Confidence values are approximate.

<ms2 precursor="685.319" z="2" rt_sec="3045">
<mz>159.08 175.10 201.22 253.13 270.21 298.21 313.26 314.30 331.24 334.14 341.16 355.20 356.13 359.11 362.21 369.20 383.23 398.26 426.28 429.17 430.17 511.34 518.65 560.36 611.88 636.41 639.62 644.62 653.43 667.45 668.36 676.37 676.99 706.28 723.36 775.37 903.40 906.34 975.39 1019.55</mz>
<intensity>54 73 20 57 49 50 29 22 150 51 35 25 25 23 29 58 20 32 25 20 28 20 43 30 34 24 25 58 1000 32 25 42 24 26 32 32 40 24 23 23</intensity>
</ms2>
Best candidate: WM[Oxidation]IAEGYGDRR - firm
PTMs: oxidation on M2
Formula: C59H88N18O18S
Bond coverage: 4 of 10
Assignments: [(331.24, "y2"), (175.10, "y1"), (334.14, "b2"), (723.36, "y6"), (362.21, "y6^2+"), (313.26, "y2-H2O"), (706.28, "y6-NH3"), (1019.55, "y9-NH3")]

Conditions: The sample was prepared from Salmonella phage SPN3US. The sample: material: cells; medium: M9CA medium with glucose. Digestion: trypsin. The instrument in this experiment was Orbitrap Fusion Lumos. Fragment m/z values are accurate only to about 0.5.